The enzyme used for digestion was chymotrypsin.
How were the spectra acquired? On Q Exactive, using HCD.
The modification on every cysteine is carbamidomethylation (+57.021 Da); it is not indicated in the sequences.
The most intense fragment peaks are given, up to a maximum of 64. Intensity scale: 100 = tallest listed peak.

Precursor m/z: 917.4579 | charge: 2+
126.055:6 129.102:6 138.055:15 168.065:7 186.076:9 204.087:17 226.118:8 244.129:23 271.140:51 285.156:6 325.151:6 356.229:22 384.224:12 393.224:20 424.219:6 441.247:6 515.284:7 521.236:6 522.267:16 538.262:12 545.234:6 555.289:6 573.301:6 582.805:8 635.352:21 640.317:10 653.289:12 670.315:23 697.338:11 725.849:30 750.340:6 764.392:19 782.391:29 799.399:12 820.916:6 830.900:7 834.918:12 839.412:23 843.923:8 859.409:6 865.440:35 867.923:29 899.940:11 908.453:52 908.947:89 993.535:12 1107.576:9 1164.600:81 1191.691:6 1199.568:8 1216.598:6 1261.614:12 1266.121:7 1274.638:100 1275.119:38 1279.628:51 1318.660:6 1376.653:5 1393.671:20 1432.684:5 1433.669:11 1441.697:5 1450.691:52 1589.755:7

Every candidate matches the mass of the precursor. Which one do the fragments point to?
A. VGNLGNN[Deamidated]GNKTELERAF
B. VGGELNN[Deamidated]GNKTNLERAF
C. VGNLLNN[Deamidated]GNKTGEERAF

Best fit: A
Count of matched b and y ions: 27 for A, 9 for B and 12 for C.

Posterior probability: 0.99
Annotation:
mz,ion
129.102,a2
271.140,b3
285.156,int GNL
356.229,a4
384.224,b4
393.224,y3
424.219,b5-NH3
441.247,b5
522.267,y4
538.262,b6-NH3
555.289,b6
582.805,y10^2
635.352,y5
640.317,y11^2
653.289,b7-NH3
670.315,b7
697.338,y12^2
725.849,y13^2
764.392,y6
782.391,y14^2
799.399,b15^2
830.900,y15-NH3^2
834.918,b16^2
839.412,y15^2
859.409,y16-NH3^2
865.440,y7
867.923,y16^2
908.453,prec-H2O^2
908.947,prec-NH3^2
993.535,y8
1107.576,y9
1164.600,y10
1199.568,b12
1261.614,y11-H2O
1279.628,y11
1376.653,y12-NH3
1393.671,y12
1432.684,y13-H2O
1433.669,y13-NH3
1441.697,b14
1450.691,y13